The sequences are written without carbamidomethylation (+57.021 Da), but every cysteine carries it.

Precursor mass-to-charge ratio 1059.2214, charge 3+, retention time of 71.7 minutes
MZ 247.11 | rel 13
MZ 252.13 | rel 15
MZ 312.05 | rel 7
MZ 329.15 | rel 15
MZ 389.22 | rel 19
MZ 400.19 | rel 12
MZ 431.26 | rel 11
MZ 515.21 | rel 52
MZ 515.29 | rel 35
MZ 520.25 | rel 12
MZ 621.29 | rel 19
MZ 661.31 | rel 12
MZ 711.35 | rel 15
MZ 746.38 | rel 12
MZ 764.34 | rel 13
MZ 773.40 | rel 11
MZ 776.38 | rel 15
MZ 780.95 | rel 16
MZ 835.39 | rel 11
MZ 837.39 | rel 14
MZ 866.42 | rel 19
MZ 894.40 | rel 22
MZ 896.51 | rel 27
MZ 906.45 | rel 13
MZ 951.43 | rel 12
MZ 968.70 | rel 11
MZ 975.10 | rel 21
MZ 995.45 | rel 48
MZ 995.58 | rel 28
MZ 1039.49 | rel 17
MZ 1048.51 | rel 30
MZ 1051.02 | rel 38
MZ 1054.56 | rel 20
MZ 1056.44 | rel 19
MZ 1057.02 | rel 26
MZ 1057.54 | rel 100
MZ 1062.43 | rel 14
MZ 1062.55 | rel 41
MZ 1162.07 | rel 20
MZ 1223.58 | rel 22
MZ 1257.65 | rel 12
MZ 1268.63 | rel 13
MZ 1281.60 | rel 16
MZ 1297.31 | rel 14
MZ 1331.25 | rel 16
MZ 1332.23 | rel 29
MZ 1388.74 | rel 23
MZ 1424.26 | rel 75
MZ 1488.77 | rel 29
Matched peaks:
y25++	1331.25
y26++ +D	1388.74
y27++ +A	1424.26
y28++ +E	1488.77
b3+ +AQE	329.15
b4+ +A	400.19
b5+ +D	515.21
Best hit: AQEADPTNLEVLLALGVSHTNELEQATALK
Match probability: 0.60
Not ruled out: something else (0.40)

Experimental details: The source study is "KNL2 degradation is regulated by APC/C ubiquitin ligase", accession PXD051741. The sample is from Arabidopsis thaliana. Sample details: extract: IgG bead affinity purification, in-gel tryptic digest. Cleaved with trypsin. Acquisition instrument: maXis.